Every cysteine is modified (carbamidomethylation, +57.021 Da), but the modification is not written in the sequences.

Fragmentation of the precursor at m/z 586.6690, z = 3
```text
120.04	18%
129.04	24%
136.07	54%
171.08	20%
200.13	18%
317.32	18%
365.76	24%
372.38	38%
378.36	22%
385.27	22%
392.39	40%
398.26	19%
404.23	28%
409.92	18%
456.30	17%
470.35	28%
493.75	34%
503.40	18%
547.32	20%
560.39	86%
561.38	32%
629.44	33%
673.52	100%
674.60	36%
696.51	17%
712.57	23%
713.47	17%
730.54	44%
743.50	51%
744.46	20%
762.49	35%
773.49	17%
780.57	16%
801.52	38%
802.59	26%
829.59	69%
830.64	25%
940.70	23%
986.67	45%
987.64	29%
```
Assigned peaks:
317.32 y3 +LGK
404.23 y4 +S
503.40 y5 +V
560.39 y6 +G
673.52 y7 +L
829.59 y9 +GV
385.27 b3 +LRD
629.44 b5 +PF
730.54 b6 +T
365.76 b6++
801.52 b7 +A
986.67 b9 +QG
493.75 b9++
470.35 y10-H2O++
456.30 b8-H2O++
773.49 a7
712.57 b14-H2O++ or b6-H2O
120.04 imm F
561.38 y6 iso1
674.60 y7 iso1
802.59 b7 iso1
830.64 y9 iso1
987.64 b9 iso1
Possible sequences:
* LRDPFTAQGVLGVSLGK: 0.99
Theoretical neutral mass: 1756.9836 Da; Matched intensity: 64%; Bond coverage: 11 of 16; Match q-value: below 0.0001; Order not shown by the fragments: L1-D3, P4-F5, L15-K17

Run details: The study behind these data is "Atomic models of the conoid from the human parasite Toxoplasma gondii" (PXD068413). Sampled organism(s): Toxoplasma gondii. The peptides come from proteins digested with trypsin. Acquisition was done on Orbitrap Eclipse. Fragment tolerance: 0.5 m/z.